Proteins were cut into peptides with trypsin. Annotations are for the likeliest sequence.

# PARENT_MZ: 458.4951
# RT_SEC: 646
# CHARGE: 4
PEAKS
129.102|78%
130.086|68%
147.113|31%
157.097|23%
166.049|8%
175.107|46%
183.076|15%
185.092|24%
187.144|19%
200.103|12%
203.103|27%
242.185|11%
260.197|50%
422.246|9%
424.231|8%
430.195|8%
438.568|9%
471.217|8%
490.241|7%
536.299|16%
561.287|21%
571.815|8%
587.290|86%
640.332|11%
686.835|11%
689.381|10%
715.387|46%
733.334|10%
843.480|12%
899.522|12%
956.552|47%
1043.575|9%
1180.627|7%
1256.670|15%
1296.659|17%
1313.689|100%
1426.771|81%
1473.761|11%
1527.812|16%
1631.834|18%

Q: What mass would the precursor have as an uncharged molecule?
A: 1829.951 Da, obtained as 4 × (m/z − 1.00728).

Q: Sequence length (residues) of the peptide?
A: 18 residues.

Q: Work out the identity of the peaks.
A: 490.24 [y5]; 587.29 [y6 +P]; 715.39 [y7 +K]; 843.48 [y8 +K]; 422.25 [y8^2]; 956.55 [y9 +L]; 536.30 [y10^2 +D]; 571.82 [y11^2 +A]; 1256.67 [y12 +N]; 1313.69 [y13 +G]; 438.57 [y13^3]; 1426.77 [y14 +L]; 1527.81 [y15 +T]; 203.10 [b2 +TT]; 1296.66 [y13-NH3]; 185.09 [b2-H2O]; 175.11 [a2]; 242.19 [internal LK]

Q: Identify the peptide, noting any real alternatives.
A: TTTTLGNADLKKPNGGSR
ID confidence: probable, 90%
Also possible: none in contention
Likely interfering peptide: AQGTHGVHGSPLKADDIK/4 at m/z 458.49, with 147.11 [y1]; 200.10 [b2]; 260.20 [y2]; 561.29 [y5]; 689.38 [y6]; 899.52 [y8]; 1043.58 [y10]; 1180.63 [y11]